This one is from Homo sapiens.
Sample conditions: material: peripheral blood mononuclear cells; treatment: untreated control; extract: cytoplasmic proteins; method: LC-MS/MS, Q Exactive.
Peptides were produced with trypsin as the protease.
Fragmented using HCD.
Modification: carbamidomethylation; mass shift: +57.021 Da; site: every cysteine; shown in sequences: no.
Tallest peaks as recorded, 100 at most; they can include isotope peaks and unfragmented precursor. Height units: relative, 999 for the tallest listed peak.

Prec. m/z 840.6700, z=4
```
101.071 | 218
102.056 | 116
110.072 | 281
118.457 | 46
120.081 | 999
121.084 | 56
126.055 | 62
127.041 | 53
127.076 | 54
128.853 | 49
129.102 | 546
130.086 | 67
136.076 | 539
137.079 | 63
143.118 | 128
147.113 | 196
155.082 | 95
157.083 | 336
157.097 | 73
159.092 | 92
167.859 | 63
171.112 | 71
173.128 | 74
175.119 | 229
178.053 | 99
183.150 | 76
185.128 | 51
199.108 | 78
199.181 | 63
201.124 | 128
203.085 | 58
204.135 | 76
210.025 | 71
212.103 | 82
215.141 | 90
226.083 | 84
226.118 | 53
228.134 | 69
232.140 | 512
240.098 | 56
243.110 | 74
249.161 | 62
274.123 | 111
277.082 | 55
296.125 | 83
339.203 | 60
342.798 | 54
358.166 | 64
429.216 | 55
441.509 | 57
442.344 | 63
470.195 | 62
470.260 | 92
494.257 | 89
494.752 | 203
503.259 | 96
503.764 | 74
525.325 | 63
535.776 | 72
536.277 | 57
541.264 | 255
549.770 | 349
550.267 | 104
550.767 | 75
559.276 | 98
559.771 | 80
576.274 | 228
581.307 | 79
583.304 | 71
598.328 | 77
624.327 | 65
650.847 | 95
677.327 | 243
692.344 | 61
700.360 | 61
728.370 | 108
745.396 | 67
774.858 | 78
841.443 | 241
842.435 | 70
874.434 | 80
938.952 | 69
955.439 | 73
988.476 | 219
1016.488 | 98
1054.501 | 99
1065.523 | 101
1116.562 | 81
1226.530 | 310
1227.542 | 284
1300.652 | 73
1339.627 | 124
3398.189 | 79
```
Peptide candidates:
  QAERLFENQLVGPESIAHIGDVMFTGTADGR as its M+1 isotope - 90%
Modifications: none
Elemental formula: C145H228N42O48S
Calculated monoisotopic mass: 3357.6412 Da
Matched intensity: 56%
Bond coverage: 15 of 30
Source protein: Adipocyte plasma membrane-associated protein (APMAP, Q9HDC9)
Protein positions: 90-120
Protein's organism: Homo sapiens
Residues the ladder does not order: Q1-L5, V11-P13, E14-H18, G20-D21, M23-F24, G26-D29
Labelled peaks: 101.071 a1, 102.056 imm. E, 110.072 imm. H, 120.081 imm. F, 121.084 imm. F M+1, 129.102 internal-VG-CO, 143.118 internal-IG-CO, 155.082 internal-GP, 157.097 internal-VG, 171.112 internal-IG, 173.128 internal-SI-CO, 175.119 y1, 185.128 internal-IA, 201.124 internal-SI, 232.140 y2, 243.110 internal-NQ, 429.216 b7-NH3++, 494.752 b8++, 549.770 b9-H2O++, 550.267 b9-H2O++ M+1, 550.767 b9-H2O++ M+2, 576.274 y6, 581.307 b5-NH3, 598.328 b5, 677.327 y7, 728.370 b6-NH3, 745.396 b6, 874.434 b7, 938.952 y18++, 955.439 y9, 988.476 b8, 1054.501 y10, 1065.523 y21++, 1116.562 b9, 1226.530 y12, 1227.542 y12 M+1, 1339.627 y13